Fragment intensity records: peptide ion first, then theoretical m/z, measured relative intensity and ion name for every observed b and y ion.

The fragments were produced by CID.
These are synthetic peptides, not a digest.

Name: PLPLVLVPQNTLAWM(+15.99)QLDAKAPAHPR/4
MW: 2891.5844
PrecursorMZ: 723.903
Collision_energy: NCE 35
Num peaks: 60
211.144 3 b2
259.489 1 y7^3
272.172 1 y2
283.168 1 y8^3
289.164 1 y5^2
308.197 1 b3
324.682 1 y6^2
359.205 1 y10^3
388.730 1 y7^2
409.231 1 y3
421.281 3 b4
424.248 7 y8^2
480.268 1 y4
481.762 6 y9^2
512.930 3 y13^3
520.349 10 b5
536.609 7 y14^3
538.304 2 y10^2
574.303 7 y15^3
577.320 12 y5
602.333 4 y11^2
607.986 4 y16^3
633.433 41 b6
646.000 3 y17^3
648.358 6 y6
675.851 7 y12^2
688.686 3 y18^3
732.502 22 b7
754.060 72 y20^3
768.891 29 y13^2
776.453 1 y7
791.755 16 y21^3
804.409 53 y14^2
824.778 6 y22^3
829.555 1 b8
847.490 2 y8
860.951 27 y15^2
874.481 1 b24^3
894.823 100 y24^3
906.832 1 b25^3
911.475 7 y16^2
932.518 1 y25^3
957.613 2 b9
962.517 3 y9
968.497 28 y17^2
1032.526 3 y18^2
1075.601 1 y10
1081.052 29 y19^2
1130.586 1 y20^2
1158.643 1 b21^2
1172.704 1 b11
1203.659 1 y11
1236.663 1 y22^2
1242.688 1 b23^2
1285.788 1 b12
1341.731 1 y24^2
1356.825 1 b13
1359.744 1 b25^2
1536.774 1 y13
1542.904 1 b14

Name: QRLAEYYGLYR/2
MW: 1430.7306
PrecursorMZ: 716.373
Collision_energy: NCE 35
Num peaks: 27
285.167 16 b2
299.669 2 b5^2
336.179 5 y5^2
338.182 10 y2
381.201 6 b6^2
398.251 3 b3
451.266 6 y3
469.288 10 b4
482.232 3 y7^2
491.243 10 b8^2
508.288 22 y4
517.751 2 y8^2
574.293 3 y9^2
598.331 42 b5
629.317 3 b10^2
652.343 55 y10^2
671.351 31 y5
761.394 14 b6
834.414 100 y6
924.457 15 b7
963.457 32 y7
981.479 17 b8
1034.494 40 y8
1094.563 41 b9
1147.578 82 y9
1257.626 40 b10
1303.679 1 y10

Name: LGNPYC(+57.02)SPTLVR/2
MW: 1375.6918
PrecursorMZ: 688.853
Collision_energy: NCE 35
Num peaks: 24
274.187 3 y2
285.156 11 b3
382.208 2 b4
387.271 2 y3
416.721 1 y7^2
488.319 2 y4
498.253 2 y8^2
545.272 7 b5
546.779 100 y9^2
585.372 23 y5
603.800 45 y10^2
632.311 5 y11^2
672.404 37 y6
705.302 9 b6
792.334 5 b7
832.435 31 y7
889.387 1 b8
990.435 1 b9
995.498 11 y8
1092.551 54 y9
1103.519 2 b10
1202.587 5 b11
1206.594 1 y10
1263.615 1 y11

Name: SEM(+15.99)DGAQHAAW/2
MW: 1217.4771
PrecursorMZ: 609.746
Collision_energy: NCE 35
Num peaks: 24
205.097 29 y1
217.082 4 b2
276.134 10 y2
342.167 1 y6^2
347.171 3 y3
364.117 5 b3
370.677 1 y7^2
428.191 1 y8^2
436.664 2 b8^2
472.182 5 b9^2
479.144 12 b4
484.230 14 y4
501.709 44 y9^2
507.701 34 b10^2
536.166 6 b5
566.230 2 y10^2
683.326 6 y6
735.261 5 b7
740.347 17 y7
855.374 22 y8
872.320 6 b8
943.357 15 b9
1002.410 14 y9
1014.395 100 b10

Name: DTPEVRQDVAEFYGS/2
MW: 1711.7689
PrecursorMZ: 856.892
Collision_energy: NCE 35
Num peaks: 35
314.135 1 b3
326.135 8 y3
443.177 1 b4
471.220 1 b8^2
473.203 14 y4
520.754 1 b9^2
542.246 2 b5
556.273 1 b10^2
586.273 2 y10^2
602.246 6 y5
620.794 8 b11^2
635.807 1 y11^2
673.283 13 y6
694.328 35 b12^2
698.347 3 b6
700.328 1 y12^2
748.854 59 y13^2
772.351 3 y7
775.860 100 b13^2
799.378 3 y14^2
804.370 41 b14^2
826.405 5 b7
887.378 1 y8
941.432 5 b8
1015.437 2 y9
1040.501 29 b9
1111.538 21 b10
1171.538 8 y10
1240.580 40 b11
1270.606 3 y11
1387.649 28 b12
1399.649 1 y12
1496.702 1 y13
1550.712 1 b13
1607.734 1 b14

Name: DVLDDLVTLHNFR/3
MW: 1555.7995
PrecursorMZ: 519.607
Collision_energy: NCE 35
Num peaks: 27
175.119 1 y1
215.103 8 b2
287.148 1 y4^2
322.187 1 y2
328.187 1 b3
343.690 1 y5^2
394.214 2 y6^2
436.230 1 y3
443.214 1 b4
443.748 1 y7^2
500.290 1 y8^2
557.804 2 y9^2
558.241 2 b5
561.295 1 b10^2
573.289 1 y4
615.317 15 y10^2
618.317 1 b11^2
671.325 1 b6
671.859 100 y11^2
686.373 1 y5
691.851 1 b12^2
721.394 1 y12^2
770.393 1 b7
787.421 1 y6
871.441 1 b8
886.489 1 y7
999.573 1 y8